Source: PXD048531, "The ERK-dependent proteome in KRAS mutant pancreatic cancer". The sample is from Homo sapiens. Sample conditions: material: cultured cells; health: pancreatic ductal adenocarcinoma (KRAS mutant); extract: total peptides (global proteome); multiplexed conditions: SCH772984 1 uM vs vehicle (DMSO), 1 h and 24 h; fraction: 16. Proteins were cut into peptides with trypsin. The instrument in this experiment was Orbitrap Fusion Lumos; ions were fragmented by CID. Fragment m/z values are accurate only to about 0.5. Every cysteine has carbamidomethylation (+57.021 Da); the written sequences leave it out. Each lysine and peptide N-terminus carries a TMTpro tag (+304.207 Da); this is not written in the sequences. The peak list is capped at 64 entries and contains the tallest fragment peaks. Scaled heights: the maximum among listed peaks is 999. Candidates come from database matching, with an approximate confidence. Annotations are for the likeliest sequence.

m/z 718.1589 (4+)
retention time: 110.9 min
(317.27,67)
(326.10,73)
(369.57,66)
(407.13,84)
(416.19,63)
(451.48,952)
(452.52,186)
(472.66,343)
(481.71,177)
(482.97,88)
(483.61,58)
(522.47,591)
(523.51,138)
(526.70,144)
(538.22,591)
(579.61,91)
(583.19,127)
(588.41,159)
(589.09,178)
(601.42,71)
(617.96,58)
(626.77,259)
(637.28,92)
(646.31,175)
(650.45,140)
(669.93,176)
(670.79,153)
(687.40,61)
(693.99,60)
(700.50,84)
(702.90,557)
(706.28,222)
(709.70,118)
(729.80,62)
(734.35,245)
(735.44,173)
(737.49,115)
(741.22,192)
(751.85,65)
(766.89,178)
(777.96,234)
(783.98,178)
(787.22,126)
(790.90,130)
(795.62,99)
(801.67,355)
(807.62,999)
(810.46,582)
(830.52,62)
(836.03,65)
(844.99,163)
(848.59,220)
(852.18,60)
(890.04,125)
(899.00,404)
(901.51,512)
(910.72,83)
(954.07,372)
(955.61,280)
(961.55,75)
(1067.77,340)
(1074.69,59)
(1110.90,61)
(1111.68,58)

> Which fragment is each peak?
[(451.48, "y1 +K"), (522.47, "y2 +A"), (650.45, "y3 +Q"), (737.49, "y4 +S"), (369.57, "y4^2"), (482.97, "y6^2 +NL"), (583.19, "y8^2 +IS"), (669.93, "y10^2 +SS"), (734.35, "y11^2 +Q"), (790.90, "y12^2 +L"), (848.59, "b5"), (961.55, "b6 +L"), (1074.69, "b7 +I"), (702.90, "b10^2 +TDL"), (766.89, "b11^2 +Q"), (1110.90, "b18^2"), (830.52, "b5-H2O"), (452.52, "y1 13C"), (523.51, "y2 13C")]

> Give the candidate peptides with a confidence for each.
QQLSSLITDLQSSISNLSQAK (almost certain, 99%)

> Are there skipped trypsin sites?
None were missed.

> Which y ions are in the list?
y1, y2, y3, y4, y6, y8, y10, y11 and y12.

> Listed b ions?
b5, b6, b7, b10, b11 and b18.